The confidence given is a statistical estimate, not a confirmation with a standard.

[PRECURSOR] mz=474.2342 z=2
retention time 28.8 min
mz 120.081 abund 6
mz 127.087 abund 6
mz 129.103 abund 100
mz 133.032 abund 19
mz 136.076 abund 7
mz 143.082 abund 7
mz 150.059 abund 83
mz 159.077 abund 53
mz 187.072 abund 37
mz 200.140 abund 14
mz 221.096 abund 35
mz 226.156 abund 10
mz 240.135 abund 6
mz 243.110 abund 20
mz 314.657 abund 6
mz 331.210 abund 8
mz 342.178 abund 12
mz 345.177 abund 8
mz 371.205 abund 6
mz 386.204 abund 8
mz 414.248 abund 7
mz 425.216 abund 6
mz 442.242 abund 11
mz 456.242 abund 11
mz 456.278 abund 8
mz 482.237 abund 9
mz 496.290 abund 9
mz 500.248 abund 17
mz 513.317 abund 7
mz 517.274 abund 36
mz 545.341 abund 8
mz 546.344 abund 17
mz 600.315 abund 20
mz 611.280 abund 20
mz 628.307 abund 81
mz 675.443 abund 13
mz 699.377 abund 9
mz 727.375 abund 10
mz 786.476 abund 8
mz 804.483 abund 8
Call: DAAKNQVAM
Reliability: very strong
Calculated mass: 946.4542 Da; Backbone bonds with an ion: 6 of 8; Order taken from the database: D1-A2, A3-K4
Peak annotations:
mz 120.081 abund 6 [unknown]
mz 127.087 abund 6 [unknown]
mz 129.103 abund 100 [unknown]
mz 133.032 abund 19 [unknown]
mz 136.076 abund 7 [unknown]
mz 143.082 abund 7 [internal AA]
mz 150.059 abund 83 [y1]
mz 159.077 abund 53 [a2]
mz 187.072 abund 37 [b2]
mz 200.140 abund 14 [internal AK]
mz 221.096 abund 35 [y2]
mz 226.156 abund 10 [unknown]
mz 240.135 abund 6 [unknown]
mz 243.110 abund 20 [internal NQ]
mz 314.657 abund 6 [b6^2]
mz 331.210 abund 8 [unknown]
mz 342.178 abund 12 [internal NQV]
mz 345.177 abund 8 [unknown]
mz 371.205 abund 6 [internal KNQ]
mz 386.204 abund 8 [b4]
mz 414.248 abund 7 [unknown]
mz 425.216 abund 6 [unknown]
mz 442.242 abund 11 [internal AKNQ]
mz 456.242 abund 11 [unknown]
mz 456.278 abund 8 [unknown]
mz 482.237 abund 9 [b5-H2O]
mz 496.290 abund 9 [unknown]
mz 500.248 abund 17 [b5]
mz 513.317 abund 7 [unknown]
mz 517.274 abund 36 [unknown]
mz 545.341 abund 8 [unknown]
mz 546.344 abund 17 [unknown]
mz 600.315 abund 20 [a6]
mz 611.280 abund 20 [b6-NH3]
mz 628.307 abund 81 [b6]
mz 675.443 abund 13 [unknown]
mz 699.377 abund 9 [a7]
mz 727.375 abund 10 [b7]
mz 786.476 abund 8 [unknown]
mz 804.483 abund 8 [unknown]

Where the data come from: The sample was sourced from Homo sapiens. Proteogenomic study of the MHC class I immunopeptidome of primary non-small cell lung cancer tumors, using sample-specific RNA-seq databases to identify MHC I-associated peptides and classify them as mutated or unmutated tumor antigens. All runs are tumor samples from individual patients, some injected twice, with no treatment or control groups. Experimental condition: material: lung tumor tissue; clinical group: non-small cell lung carcinoma; extract: MHC class I immunoprecipitation (W6/32), eluted peptides. The peptides were not produced by a protease digestion step. The mass spectrometer was orbitrap.